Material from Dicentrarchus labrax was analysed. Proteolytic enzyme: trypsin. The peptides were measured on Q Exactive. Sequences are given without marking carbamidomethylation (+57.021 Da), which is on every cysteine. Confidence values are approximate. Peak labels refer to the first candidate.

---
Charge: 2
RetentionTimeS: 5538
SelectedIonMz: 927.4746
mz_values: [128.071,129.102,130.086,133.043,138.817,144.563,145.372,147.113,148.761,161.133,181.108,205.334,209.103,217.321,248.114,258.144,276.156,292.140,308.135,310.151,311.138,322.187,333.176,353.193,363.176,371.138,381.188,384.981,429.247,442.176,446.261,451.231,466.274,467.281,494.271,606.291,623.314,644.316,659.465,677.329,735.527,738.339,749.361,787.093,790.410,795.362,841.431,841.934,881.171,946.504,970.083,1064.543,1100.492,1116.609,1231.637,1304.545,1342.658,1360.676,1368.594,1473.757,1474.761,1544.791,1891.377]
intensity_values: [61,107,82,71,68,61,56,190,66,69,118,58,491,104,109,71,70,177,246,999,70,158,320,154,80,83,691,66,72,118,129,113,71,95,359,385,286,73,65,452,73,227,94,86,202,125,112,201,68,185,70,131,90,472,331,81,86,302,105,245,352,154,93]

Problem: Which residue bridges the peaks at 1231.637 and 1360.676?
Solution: The two peaks differ by 129.039; this matches glutamate (E), residue mass 129.043.

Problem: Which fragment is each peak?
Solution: y1-H2O 129.102; y1-NH3 130.086; Imm-C(cam) 133.043; y1 147.113; internal-AH-CO 181.108; internal-AH 209.103; y2-H2O 258.144; y2 276.156; b3-H2O 292.140; b3 310.151; internal-HAL 322.187; y3 333.176; a4 353.193; b4-H2O 363.176; b4 381.188; y4 446.261; internal-HALE 451.231; a5 466.274; b5 494.271; y5 606.291; b6 623.314; y6 677.329; b7 738.339; y7 790.410; b8 795.362; y16++ 841.431; y16++ 13C 841.934; y9 946.504; b11 1064.543; y11 1116.609; y12 1231.637; y13-H2O 1342.658; y13 1360.676; y14 1473.757; y14 13C 1474.761; y15 1544.791

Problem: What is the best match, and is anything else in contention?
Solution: TAHALEN[Deamidated]GLGVIACIGEK
Certainty: 0.99
Runners-up: none

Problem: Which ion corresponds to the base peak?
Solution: m/z 310.151, ion b3, the first 3 residues (TAH), charge 1+.

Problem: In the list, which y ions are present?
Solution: y1, y2, y3, y4, y5, y6, y7, y9, y11, y12, y13, y14, y15 and y16.

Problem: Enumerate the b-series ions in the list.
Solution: b3, b4, b5, b6, b7, b8 and b11.

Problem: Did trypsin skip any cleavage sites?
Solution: Zero missed sites.